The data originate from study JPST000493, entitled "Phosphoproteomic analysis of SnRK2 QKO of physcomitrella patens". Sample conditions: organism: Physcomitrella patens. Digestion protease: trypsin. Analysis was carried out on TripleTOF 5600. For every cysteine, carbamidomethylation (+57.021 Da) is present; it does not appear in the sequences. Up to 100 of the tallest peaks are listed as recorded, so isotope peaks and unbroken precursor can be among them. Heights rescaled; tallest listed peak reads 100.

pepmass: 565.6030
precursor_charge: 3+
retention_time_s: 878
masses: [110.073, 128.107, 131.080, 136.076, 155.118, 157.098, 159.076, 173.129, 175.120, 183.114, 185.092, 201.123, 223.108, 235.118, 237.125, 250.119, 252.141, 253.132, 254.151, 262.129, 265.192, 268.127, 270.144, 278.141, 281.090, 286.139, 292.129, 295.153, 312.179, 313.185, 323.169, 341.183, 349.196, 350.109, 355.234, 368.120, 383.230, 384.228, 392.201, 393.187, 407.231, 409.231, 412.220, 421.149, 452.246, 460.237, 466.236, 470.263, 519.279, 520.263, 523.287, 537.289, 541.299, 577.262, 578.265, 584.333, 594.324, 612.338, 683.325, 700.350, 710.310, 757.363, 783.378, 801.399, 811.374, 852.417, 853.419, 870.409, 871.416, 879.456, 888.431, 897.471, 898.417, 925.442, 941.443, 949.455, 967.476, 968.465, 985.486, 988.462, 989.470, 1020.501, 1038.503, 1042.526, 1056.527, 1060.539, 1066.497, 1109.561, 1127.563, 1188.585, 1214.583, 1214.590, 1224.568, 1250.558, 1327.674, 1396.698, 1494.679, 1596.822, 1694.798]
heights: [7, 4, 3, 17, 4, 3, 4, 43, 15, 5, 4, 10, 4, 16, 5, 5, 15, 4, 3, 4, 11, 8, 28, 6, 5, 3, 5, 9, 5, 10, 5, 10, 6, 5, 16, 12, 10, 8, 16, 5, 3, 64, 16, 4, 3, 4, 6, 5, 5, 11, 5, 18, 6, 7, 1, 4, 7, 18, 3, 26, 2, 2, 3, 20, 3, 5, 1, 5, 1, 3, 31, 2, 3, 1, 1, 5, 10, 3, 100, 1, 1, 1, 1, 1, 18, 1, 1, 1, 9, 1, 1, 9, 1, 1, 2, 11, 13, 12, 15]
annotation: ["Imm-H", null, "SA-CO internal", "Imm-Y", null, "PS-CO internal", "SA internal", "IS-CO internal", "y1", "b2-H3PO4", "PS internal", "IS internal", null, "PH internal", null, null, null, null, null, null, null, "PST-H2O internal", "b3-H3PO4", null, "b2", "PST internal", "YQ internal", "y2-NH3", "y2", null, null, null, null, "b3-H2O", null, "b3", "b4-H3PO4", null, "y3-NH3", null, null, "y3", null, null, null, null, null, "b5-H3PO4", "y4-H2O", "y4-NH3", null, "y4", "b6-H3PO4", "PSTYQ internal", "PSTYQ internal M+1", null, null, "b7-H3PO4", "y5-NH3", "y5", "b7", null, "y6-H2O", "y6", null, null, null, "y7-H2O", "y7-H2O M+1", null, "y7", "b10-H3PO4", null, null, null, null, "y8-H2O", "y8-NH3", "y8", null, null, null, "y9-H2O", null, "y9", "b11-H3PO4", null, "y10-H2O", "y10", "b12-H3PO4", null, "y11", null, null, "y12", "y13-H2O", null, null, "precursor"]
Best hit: S[Phospho]ISLSAAPSTYQPHR [70%]; alternatively SIS[Phospho]LSAAPSTYQPHR [30%]
The peaks do not settle the modification site.
Measured neutral mass: 1693.787 Da